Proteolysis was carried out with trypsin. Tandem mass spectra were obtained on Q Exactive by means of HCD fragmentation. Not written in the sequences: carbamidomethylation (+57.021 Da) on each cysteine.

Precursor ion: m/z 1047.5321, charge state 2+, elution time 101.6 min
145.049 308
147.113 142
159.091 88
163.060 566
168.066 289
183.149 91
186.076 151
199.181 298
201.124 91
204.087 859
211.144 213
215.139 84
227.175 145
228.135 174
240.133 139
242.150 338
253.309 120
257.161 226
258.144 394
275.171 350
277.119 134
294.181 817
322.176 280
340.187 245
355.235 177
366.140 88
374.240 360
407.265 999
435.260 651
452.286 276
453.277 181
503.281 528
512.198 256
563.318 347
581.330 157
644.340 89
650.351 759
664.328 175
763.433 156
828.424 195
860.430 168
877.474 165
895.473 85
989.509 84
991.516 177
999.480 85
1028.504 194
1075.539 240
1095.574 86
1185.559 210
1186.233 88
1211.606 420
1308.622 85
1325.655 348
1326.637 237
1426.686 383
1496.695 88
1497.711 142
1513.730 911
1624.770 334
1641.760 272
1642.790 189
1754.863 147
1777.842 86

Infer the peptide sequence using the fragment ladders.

The precursor's neutral mass is 2093.050 Da, given m/z 1047.5321 and charge 2+.

y series (read from the C-terminus; start 19.018, water plus a proton):
y1 147.113: +128.095 = K
y2 275.171: +128.058 = Q
y3 374.240: +99.069 = V
y4 503.281: +129.041 = E
y5 650.351: +147.070 = F
y6 763.433: +113.082 = L/I
y7 877.474: +114.041 = N
y8 991.516: +114.042 = N
y10 1211.606: +220.090 = possibly G + Y
y11 1325.655: +114.049 = N
y12 1426.686: +101.031 = T
y13 1513.730: +87.044 = S
y15 1754.863: +241.133 = possibly L/I + Q
Beyond the last y ion, up to the whole peptide (MH+): 339.19 = a gap (residues unknown)

b ions in order from the N-terminus, measured from a proton (1.007):
b ion 340.187: +339.180 = a gap (residues unknown)
b ion 581.330: +241.143 = possibly L/I + Q

These steps get as far as <gap 339.180><gap 241.143>STN<gap 220.090>NNLFEVQK, leaving the gaps open. L = Leu or Ile.

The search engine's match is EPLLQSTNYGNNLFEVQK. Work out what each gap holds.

The gap of 339.180 is EPL, calculated 339.179.
The gap of 241.143 is LQ, calculated 241.143.
The gap of 220.090 is YG, calculated 220.085.
The whole peptide comes to 2093.043 Da, against 2093.050 measured.

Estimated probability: 0.99
Explained peaks: 1513.730: y13; 650.351: y5; 435.260: b4-H2O; 503.281: y4; 1211.606: y10; 258.144: y2-NH3; 1426.686: y12; 374.240: y3; 275.171: y2; 1325.655: y11; 563.318: b5-H2O; 242.150: int(LQ); 1624.770: y14-NH3; 199.181: int(LL-CO); 322.176: b3-H2O; 452.286: int(PLLQ); 340.187: b3; 257.161: y2-H2O; 211.144: int(PL); 1028.504: b9-H2O; 355.235: int(LLQ); 991.516: y8; 228.135: int(NL); 877.474: y7; 581.330: b5; 763.433: y6; 1754.863: y15; 227.175: int(LL); 1497.711: y13-NH3 M+1; 147.113: y1; 277.119: int(FE); 183.149: int(PL-CO); 1496.695: y13-NH3; 1308.622: y11-NH3